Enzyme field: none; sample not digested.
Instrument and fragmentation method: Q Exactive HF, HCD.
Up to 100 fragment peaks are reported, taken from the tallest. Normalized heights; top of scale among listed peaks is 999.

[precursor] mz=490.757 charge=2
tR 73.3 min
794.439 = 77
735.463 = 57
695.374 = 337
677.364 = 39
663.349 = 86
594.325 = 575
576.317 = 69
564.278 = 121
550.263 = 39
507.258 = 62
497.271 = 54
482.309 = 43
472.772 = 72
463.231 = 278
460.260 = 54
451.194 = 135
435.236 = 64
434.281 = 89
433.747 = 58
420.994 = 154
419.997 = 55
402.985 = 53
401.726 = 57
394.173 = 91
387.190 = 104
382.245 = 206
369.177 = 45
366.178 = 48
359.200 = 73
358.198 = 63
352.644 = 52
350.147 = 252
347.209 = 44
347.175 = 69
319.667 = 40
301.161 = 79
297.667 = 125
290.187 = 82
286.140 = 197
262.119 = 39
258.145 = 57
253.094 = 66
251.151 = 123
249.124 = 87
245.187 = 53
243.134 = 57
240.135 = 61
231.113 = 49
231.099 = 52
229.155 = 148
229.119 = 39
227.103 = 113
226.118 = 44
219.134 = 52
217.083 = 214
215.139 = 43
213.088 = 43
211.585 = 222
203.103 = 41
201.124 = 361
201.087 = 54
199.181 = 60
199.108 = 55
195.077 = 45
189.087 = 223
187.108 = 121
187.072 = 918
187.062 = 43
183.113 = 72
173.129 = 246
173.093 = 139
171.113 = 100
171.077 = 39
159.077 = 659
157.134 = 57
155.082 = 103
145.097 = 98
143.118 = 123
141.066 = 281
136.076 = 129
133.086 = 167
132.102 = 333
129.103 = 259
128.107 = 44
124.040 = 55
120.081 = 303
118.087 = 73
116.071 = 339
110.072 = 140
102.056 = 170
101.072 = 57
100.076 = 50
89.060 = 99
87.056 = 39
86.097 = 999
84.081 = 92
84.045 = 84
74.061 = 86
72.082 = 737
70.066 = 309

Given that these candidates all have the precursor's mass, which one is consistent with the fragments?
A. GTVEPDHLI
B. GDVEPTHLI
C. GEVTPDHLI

Select C (GEVTPDHLI).

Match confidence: confident
Peak labels: 70.066 imm(P), 72.082 imm(V), 74.061 imm(T), 84.045 imm(E-H2O), 86.097 imm(L/I), 102.056 imm(E), 110.072 imm(H), 132.102 y1, 159.077 a2, 171.113 TP-CO internal, 173.129 VT-CO internal, 183.113 VT-H2O internal, 187.072 b2, 199.108 TP internal, 201.124 VT internal, 213.088 PD internal, 229.119 EV internal, 240.135 y4-H2O^2, 245.187 y2, 251.151 HL internal, 253.094 DH internal, 258.145 a3, 286.140 b3, 297.667 y5^2, 350.147 PDH internal, 366.178 DHL internal, 369.177 b4-H2O, 382.245 y3, 387.190 b4, 451.194 TPDH internal, 463.231 PDHL internal, 497.271 y4, 576.317 y5-H2O, 594.325 y5, 677.364 y6-H2O, 695.374 y6, 794.439 y7